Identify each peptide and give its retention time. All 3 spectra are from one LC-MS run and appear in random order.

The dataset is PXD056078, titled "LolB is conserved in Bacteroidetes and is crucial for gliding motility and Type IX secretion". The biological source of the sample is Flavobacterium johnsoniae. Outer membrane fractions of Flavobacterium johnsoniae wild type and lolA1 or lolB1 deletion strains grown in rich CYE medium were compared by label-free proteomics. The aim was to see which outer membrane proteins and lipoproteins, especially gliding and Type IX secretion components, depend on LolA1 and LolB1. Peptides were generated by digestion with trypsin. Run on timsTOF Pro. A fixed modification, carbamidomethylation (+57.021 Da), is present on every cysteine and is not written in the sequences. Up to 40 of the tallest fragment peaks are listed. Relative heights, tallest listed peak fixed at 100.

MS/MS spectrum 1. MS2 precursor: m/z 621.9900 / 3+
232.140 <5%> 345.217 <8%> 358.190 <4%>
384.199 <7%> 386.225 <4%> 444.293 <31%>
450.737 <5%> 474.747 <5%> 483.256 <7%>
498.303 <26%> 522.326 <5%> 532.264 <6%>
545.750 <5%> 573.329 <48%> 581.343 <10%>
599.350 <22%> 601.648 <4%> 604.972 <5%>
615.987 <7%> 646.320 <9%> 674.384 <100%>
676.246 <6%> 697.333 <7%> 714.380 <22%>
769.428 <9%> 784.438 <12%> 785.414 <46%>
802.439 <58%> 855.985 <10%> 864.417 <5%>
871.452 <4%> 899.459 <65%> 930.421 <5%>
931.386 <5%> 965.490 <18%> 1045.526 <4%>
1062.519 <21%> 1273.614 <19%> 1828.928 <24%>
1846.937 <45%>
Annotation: y(2) at 232.140, y(4) at 444.293, y(8)-NH3++ at 474.747, y(8)++ at 483.256, b(4) at 498.303, y(14)+++ at 532.264, y(5) at 573.329, b(5)-H2O at 581.343, b(5) at 599.350, parent-H2O+++ at 615.987, b(11)++ at 646.320, y(6) at 674.384, b(6) at 714.380, y(7)-H2O at 784.438, b(7) at 785.414, y(7) at 802.439, b(8) at 899.459, b(9) at 1062.519, b(11)-H2O at 1273.614
Sequences that fit: {"RLDITN(deam)ANYQTEVLGR": "98%"}
tR = 33.5 min

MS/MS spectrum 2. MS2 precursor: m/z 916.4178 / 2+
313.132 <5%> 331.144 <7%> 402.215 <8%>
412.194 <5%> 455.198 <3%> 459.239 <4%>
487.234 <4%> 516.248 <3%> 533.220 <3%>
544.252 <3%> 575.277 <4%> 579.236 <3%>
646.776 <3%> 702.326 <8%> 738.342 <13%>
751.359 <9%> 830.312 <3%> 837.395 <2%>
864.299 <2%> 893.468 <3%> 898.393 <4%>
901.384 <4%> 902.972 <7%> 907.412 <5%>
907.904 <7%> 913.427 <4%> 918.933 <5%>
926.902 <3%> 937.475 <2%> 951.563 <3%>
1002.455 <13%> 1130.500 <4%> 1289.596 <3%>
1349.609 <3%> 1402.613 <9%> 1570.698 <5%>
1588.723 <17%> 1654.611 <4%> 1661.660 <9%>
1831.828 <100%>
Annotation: b(3)-H2O at 313.132, b(3) at 331.144, b(4)-H2O at 412.194, a(5) at 459.239, b(5) at 487.234, b(6) at 544.252, y(5) at 575.277, b(8) at 702.326, y(6) at 738.342, y(14)++ at 751.359, parent-H2O++ at 907.412, parent-NH3++ at 907.904, b(10)-H2O at 913.427, y(8) at 1002.455, y(9) at 1130.500, y(13) at 1402.613, y(15)-H2O at 1570.698, y(15) at 1588.723, parent at 1831.828
Sequences that fit: {"GWSVGGSAQTYYEN(deam)GVR": "90%"}
tR = 32.4 min

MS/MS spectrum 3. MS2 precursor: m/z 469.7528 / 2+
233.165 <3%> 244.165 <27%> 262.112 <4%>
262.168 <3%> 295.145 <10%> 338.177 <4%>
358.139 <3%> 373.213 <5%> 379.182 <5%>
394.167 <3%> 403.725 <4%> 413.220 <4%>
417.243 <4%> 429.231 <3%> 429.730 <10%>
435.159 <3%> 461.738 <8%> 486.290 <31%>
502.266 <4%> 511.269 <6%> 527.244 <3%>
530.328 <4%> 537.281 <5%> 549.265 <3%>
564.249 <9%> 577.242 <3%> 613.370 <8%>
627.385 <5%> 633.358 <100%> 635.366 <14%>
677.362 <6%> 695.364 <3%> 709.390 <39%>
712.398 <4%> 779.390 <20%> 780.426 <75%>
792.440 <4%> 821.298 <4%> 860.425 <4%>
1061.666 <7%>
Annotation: y(2) at 244.165, internal FF at 295.145, y(4) at 486.290, y(5) at 633.358, y(6) at 780.426
Sequences that fit: {"GTFFIEPK": "99%"}
tR = 34.6 min